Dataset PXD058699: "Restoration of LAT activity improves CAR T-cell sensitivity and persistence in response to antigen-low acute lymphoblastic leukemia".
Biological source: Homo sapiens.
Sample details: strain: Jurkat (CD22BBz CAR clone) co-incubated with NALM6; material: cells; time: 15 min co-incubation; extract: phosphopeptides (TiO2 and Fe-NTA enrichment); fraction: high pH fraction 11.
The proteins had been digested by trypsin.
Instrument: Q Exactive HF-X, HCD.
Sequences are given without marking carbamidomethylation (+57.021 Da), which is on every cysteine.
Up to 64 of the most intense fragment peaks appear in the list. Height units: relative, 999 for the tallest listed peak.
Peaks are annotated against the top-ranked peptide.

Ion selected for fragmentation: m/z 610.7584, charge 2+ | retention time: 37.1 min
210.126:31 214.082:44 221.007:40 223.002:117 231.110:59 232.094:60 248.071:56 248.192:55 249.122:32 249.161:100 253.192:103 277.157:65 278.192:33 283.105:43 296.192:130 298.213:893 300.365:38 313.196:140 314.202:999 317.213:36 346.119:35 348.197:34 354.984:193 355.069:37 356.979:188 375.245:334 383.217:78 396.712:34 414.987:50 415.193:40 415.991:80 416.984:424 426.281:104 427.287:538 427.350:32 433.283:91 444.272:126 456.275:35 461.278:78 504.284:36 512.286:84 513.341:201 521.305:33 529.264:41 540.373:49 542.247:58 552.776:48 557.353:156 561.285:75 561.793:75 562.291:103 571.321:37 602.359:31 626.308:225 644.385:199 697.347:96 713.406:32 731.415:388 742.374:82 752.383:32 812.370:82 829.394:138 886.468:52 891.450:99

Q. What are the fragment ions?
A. y2 (278.192), y3 (375.245), y4 (542.247), y7 (829.394), b3 (232.094), y4-H3PO4 (444.272), y5-H3PO4 (557.353), y6-H3PO4 (644.385), y7-H3PO4 (731.415), y7-NH3 (812.370), y8-H3PO4 (891.450), b3-H2O (214.082)

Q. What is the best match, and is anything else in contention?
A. SGSCSSLS[+79.9663]PPR[+6.0201] (prob. 0.99)

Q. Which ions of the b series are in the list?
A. b3.